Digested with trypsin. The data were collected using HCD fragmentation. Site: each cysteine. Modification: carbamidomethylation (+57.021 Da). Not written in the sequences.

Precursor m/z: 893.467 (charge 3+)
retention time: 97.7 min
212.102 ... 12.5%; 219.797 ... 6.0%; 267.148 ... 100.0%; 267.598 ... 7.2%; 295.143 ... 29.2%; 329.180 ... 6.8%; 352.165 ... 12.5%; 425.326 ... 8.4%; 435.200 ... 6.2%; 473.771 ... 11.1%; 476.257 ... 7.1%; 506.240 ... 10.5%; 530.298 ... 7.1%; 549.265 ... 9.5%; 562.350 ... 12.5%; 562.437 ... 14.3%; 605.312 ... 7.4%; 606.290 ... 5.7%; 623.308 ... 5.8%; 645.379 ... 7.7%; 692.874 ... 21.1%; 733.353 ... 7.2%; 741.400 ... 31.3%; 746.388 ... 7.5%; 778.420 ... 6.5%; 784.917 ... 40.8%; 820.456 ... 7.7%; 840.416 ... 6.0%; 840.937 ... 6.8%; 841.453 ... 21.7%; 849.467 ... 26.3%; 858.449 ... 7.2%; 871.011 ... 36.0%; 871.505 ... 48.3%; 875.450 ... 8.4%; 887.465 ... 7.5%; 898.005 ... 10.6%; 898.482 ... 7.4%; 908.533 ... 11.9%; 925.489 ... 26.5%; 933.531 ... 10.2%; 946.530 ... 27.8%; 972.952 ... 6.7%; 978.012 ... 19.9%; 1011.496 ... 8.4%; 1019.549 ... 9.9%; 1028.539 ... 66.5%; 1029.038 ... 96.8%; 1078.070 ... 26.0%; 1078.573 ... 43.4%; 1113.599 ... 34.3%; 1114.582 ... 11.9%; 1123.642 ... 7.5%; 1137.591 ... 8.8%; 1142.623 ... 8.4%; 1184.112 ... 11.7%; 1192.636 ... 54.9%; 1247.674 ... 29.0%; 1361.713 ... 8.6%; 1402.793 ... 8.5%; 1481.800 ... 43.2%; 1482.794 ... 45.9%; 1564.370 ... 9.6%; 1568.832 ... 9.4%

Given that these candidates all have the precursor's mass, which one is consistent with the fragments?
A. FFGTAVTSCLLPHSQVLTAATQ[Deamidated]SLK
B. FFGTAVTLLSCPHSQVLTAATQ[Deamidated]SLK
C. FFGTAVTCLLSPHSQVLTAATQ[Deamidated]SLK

C, namely FFGTAVTCLLSPHSQVLTAATQ[Deamidated]SLK. Matches (b and y ions) = 14 for A, 14 for B and 18 for C.

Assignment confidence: 0.85
Could also be: FFGTAVTCLLSPHSQ[Deamidated]VLTAATQSLK [0.15]
Peak annotations (first sequence): y8 820.456, y9 933.531, y12 1247.674, y13^2+ 692.874, y14 1481.800, y14^2+ 741.400, y15 1568.832, y15^2+ 784.917, y16^2+ 841.453, y17^2+ 898.005, y18^2+ 978.012, y19^2+ 1028.539, y20^2+ 1078.070, y21^2+ 1113.599, y23^2+ 1192.636, b2 295.143, b3 352.165, b6 623.308, y11-18 1142.623, y19-18^2+ 1019.549, y23-17^2+ 1184.112, b4-18 435.200, b5-18 506.240, b6-18 605.312, a2 267.148, p-18^3+ 887.465, int(GTAV) 329.180, y19^2+ isotope 1029.038, y20^2+ isotope 1078.573, y14 isotope 1482.794